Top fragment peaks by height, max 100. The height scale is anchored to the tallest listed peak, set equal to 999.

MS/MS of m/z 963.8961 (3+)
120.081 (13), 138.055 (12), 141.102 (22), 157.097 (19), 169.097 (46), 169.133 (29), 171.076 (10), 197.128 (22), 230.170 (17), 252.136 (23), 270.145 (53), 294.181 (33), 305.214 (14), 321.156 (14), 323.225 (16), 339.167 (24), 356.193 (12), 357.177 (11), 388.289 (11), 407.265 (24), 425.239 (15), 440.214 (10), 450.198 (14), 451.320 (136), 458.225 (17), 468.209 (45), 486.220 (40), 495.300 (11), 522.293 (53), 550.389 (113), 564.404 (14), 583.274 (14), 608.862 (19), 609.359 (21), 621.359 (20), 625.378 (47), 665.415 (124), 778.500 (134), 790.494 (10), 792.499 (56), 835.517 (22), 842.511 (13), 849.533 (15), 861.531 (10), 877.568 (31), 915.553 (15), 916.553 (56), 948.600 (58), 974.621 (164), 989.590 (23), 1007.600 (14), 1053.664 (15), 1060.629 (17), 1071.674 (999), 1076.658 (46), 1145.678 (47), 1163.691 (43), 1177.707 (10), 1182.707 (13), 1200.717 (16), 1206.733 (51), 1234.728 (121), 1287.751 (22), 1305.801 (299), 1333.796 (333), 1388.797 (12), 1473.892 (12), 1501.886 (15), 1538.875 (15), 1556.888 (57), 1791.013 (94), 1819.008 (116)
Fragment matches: 451.320 y1 +K[TMTpro] | 550.389 y2 +V | 665.415 y3 +D | 778.500 y4 +L | 877.568 y5 +V | 974.621 y6 +P | 1071.674 y7 +P | 1200.717 y8 +E | 1287.751 y9 +S | 1388.797 y10 +T | 1556.888 y12 +PA | 157.097 b2 +GV | 356.193 b5 +AGA | 625.378 b7 +LR | 835.517 b9 +PL | 948.600 b10 +L | 1076.658 b11 +Q | 1163.691 b12 +S | 1234.728 b13 +A | 1333.796 b14 +V | 1501.886 b16 +PA | 1819.008 b19 +TSE | 1053.664 y7-H2O | 1182.707 y8-H2O | 1538.875 y12-H2O | 1145.678 b12-H2O | 608.862 b13-H2O²⁺ | 609.359 b13-NH3²⁺ | 1206.733 a13 | 1305.801 a14 | 1473.892 a16 | 1791.013 a19 | 141.102 internal-PA-CO | 169.097 internal-PA | 169.133 internal-VP-CO | 197.128 internal-VP | 252.136 internal-PAT-H2O | 270.145 internal-PAT | 294.181 internal-PPV | 357.177 internal-PATS | 407.265 internal-PPVL | 425.239 internal-PVLD | 486.220 internal-PATSE | 522.293 internal-PPVLD | 583.274 internal-PATSEP | 621.359 internal-PPVLDV | 305.214 tag ion
Top hit: GVAGALRPLLQSAVPATSEPPVLDVK[TMTpro]
Certainty: 99%
Molecular formula: C124[13C]7H222N32[15N]2O38
Precursor error: +0.2 ppm
Matched intensity: 89%
Cleavages seen: 19 of 25
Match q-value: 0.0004
Protein: Cytochrome b-c1 complex subunit Rieske, mitochondrial (Uqcrfs1, P20788)
Residues: 21-46
Species: Rattus norvegicus
Neutral mass: 2888.666 Da

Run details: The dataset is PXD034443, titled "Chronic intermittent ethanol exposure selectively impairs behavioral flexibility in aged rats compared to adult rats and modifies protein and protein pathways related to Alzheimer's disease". The sample under study is from Rattus norvegicus. Conditions of this sample: material: hippocampus; time: young adult (8 weeks old at start); tmt mix: ethanol gavage and water gavage rats; fraction: 7. Protein digestion was performed with trypsin. Instrument: Q Exactive HF.